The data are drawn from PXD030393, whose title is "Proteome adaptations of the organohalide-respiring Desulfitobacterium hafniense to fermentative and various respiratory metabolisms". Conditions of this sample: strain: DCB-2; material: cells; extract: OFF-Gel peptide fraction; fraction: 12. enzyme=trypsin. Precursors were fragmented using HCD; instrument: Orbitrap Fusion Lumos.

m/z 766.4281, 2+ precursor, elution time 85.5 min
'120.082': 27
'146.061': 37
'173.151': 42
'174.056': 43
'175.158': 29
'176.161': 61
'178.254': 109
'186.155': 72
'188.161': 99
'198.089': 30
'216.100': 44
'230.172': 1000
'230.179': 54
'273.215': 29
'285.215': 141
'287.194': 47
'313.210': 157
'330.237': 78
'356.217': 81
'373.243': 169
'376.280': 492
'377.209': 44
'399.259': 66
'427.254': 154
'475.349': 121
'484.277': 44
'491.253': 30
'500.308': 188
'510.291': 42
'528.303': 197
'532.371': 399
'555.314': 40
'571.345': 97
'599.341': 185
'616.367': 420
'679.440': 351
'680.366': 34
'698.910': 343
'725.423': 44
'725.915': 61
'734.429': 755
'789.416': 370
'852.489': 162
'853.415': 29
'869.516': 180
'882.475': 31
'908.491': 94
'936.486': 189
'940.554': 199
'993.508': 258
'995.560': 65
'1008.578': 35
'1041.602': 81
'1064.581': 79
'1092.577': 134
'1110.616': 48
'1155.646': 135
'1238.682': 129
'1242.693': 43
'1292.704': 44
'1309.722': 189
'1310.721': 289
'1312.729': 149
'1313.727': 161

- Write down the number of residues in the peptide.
  Peptide length = 9 residues.

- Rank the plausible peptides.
  [TMT6plex]-M[Oxidation]NTAW[Trp->Kynurenin]FGVK[TMT6plex] 0.90

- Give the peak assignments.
  y1: 376.28
y2: 475.35
y3: 532.37
y4: 679.44
y5: 869.52
y6: 940.55
y7: 1041.60
y8: 1155.65
b1: 377.21
b2: 491.25
b5: 853.42
y5-17: 852.49
b2-64: 427.25
b3-64: 528.30
b4-64: 599.34
b5-64: 789.42
b6-64: 936.49
b7-64: 993.51
b8-64: 1092.58
parent-64^2+: 734.43
imm F: 120.08
intact tag: 230.17

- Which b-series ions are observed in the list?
  b1, b2 and b5.

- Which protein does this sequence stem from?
  Multifunctional fusion protein (secD, B8FQU8), residues 398 to 406.

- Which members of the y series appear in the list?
  y1, y2, y3, y4, y5, y6, y7 and y8.

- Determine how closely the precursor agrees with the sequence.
  The m/z should be 766.4208 in theory, so the error is +9.5 ppm.